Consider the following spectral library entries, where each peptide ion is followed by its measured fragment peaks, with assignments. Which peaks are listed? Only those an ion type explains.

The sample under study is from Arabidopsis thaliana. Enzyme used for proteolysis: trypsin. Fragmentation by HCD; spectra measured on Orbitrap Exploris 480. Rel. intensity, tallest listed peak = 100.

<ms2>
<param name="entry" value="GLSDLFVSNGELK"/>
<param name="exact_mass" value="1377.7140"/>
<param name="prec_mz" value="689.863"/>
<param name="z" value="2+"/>
<mzs>120.081 129.102 130.087 143.118 147.113 159.112 171.113 173.128 187.108 201.123 229.118 233.163 240.134 258.145 260.196 261.158 298.139 301.115 316.149 355.162 373.173 389.240 446.258 560.302 647.338 746.404 893.474 1006.550 1208.610</mzs>
<intensities>72 100 25 81 37 43 42 7 9 22 8 9 14 16 17 7 10 9 20 13 18 6 9 15 50 49 57 13 16</intensities>
<assignment>"immonium F" "y1-18" "y1-17" "a2" "y1" "int(VS-28)" "b2" "int(LS-28)" "int(VS)" "int(LS)" "int(DL)" "int(LF-28)" "b3-18" "b3" "y2" "int(LF)" "int(LSD-18)" "int(NGE)" "int(LSD)" "b4-18" "b4" "y3" "y4" "y5" "y6" "y7" "y8" "y9" "y11"</assignment>
</ms2>
How sure: secure, 99%

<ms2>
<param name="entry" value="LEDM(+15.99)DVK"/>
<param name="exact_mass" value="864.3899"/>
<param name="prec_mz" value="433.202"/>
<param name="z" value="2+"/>
<mzs>129.102 130.086 147.112 215.139 243.133 246.182 361.209 378.095 444.245 507.137 508.244 559.274 623.272 688.313 734.302 752.311</mzs>
<intensities>100 31 66 60 16 34 8 17 8 9 12 33 44 39 12 44</intensities>
<assignment>"y1-18" "y1-17" "y1" "a2" "b2" "y2" "y3" "int(DM(+15.99)D)" "y4-64" "int(EDM(+15.99)D)" "y4" "y5-64" "y5" "y6-64" "y6-18" "y6"</assignment>
</ms2>
How sure: secure, 99%

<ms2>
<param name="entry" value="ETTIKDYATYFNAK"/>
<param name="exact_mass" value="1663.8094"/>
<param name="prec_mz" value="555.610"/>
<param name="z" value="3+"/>
<mzs>120.081 129.102 130.086 136.076 147.112 200.138 201.123 203.102 218.149 315.166 332.192 462.237 479.260 642.321 670.343 743.372 814.399</mzs>
<intensities>35 100 15 58 23 5 13 6 9 5 9 4 20 13 14 13 3</intensities>
<assignment>"immonium F" "y1-18" "y1-17" "immonium Y" "y1" "y2-18" "y2-17" "a2" "y2" "y3-17" "y3" "y4-17" "y4" "y5" "b6-18" "y6" "y7"</assignment>
</ms2>
How sure: secure, 99%